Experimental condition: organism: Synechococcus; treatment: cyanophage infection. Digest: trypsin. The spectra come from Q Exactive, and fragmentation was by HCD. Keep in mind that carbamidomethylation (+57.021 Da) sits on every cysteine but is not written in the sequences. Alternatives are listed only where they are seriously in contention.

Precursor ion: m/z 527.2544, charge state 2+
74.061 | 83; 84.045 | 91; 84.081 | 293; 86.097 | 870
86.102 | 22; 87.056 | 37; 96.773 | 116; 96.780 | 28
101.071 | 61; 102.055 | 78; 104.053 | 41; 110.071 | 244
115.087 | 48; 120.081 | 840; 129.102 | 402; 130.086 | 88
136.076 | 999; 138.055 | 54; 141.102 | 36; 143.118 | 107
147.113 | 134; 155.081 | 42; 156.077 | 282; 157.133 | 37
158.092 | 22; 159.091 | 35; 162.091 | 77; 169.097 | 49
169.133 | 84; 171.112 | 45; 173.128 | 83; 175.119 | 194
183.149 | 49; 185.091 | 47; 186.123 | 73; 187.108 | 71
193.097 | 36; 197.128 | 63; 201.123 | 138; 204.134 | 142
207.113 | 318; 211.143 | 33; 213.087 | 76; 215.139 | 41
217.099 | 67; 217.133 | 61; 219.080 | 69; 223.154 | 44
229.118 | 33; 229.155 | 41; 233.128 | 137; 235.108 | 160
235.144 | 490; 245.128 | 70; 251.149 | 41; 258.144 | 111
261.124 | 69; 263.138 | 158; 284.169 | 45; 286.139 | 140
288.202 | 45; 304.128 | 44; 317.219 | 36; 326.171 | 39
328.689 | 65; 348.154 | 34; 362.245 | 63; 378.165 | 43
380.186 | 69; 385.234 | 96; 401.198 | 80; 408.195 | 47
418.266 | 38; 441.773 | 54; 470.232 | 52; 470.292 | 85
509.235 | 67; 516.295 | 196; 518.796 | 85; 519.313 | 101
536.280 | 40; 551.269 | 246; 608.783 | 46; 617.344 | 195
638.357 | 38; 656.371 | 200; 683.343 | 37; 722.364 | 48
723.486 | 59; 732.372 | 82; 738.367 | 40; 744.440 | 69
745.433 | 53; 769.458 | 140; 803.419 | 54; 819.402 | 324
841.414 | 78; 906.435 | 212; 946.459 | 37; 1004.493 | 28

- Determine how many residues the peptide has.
  The peptide has 9 residues.

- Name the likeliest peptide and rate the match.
  FSSDTPMIR (prob. 99%)

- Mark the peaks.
  74.06 (Imm-T); 86.10 (Imm-L/I); 104.05 (Imm-M); 120.08 (Imm-F); 158.09 (y1-NH3); 175.12 (y1); 207.11 (a2); 217.10 (b2-H2O); 235.11 (b2); 288.20 (y2); 304.13 (b3-H2O); 401.20 (y7-H2O++); 516.30 (y4); 617.34 (y5); 732.37 (y6); 819.40 (y7); 906.44 (y8)